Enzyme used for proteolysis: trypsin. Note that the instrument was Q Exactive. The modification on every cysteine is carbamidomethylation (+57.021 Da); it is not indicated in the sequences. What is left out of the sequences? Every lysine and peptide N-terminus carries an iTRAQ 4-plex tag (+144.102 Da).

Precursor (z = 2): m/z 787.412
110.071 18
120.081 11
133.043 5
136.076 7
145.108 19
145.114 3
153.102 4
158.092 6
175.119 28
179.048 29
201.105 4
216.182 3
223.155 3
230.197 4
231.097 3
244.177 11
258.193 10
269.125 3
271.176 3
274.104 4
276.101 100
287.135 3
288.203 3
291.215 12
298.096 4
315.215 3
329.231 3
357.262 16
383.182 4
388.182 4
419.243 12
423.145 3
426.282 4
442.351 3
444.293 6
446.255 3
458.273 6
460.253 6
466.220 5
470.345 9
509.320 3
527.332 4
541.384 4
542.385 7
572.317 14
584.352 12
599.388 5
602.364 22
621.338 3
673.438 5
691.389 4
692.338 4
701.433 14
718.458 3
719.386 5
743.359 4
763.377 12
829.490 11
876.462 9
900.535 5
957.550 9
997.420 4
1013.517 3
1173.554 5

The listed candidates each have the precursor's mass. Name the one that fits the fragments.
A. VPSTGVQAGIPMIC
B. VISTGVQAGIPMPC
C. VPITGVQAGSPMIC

VISTGVQAGIPMPC (B). Number of matched b and y ions: 2 for A, 10 for B and 2 for C.

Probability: 99%
Peak assignments: 179.048 -> y1, 276.101 -> y2, 244.177 -> b1, 357.262 -> b2, 444.293 -> b3, 602.364 -> b5, 701.433 -> b6, 829.490 -> b7, 900.535 -> b8, 957.550 -> b9, 426.282 -> b3-H2O, 527.332 -> b4-H2O, 584.352 -> b5-H2O, 216.182 -> a1, 673.438 -> a6, 133.043 -> C(cam) immonium, 145.108 -> tag ion